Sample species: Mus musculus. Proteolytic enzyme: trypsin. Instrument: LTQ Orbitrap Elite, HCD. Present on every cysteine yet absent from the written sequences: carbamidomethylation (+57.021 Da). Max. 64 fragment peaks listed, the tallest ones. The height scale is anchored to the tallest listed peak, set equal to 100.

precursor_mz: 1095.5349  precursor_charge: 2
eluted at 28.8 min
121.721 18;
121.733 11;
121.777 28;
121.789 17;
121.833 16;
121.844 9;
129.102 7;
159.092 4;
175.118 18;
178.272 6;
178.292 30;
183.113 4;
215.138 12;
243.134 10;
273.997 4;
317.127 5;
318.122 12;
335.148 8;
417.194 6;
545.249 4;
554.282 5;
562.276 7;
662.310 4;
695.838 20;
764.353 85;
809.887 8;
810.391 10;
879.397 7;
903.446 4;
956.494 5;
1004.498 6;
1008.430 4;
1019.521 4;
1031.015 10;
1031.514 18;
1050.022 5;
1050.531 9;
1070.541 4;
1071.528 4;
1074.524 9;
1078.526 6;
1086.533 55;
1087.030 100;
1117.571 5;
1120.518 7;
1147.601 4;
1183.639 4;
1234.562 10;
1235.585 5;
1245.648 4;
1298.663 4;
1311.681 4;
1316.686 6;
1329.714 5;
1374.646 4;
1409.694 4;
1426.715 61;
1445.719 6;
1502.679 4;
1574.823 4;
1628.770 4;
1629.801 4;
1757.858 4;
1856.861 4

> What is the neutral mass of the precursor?
Computed: 2189.055 Da. Method: (m/z − 1.00728) × 2.

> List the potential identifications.
EILSEVERNLQDAMQVCR - near certain, 99%

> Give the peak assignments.
- 175.118: y1
- 215.138: a2
- 243.134: b2
- 318.122: y2-NH3
- 335.148: y2
- 417.194: y3-NH3
- 545.249: y4-NH3
- 554.282: b5-H2O
- 562.276: y4
- 695.838: y11^2
- 764.353: y6
- 809.887: y13^2
- 810.391: y13^2+i
- 956.494: b8
- 1031.015: y17^2
- 1031.514: y17^2+i
- 1070.541: b9
- 1086.533: parent-H2O^2
- 1087.030: parent-NH3^2
- 1120.518: y9
- 1183.639: b10
- 1234.562: y10
- 1311.681: b11
- 1409.694: b12-NH3
- 1426.715: b12
- 1502.679: y12-NH3
- 1628.770: b14

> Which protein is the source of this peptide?
T-complex protein 1 subunit gamma (Cct3, P80318), residues 382 to 399.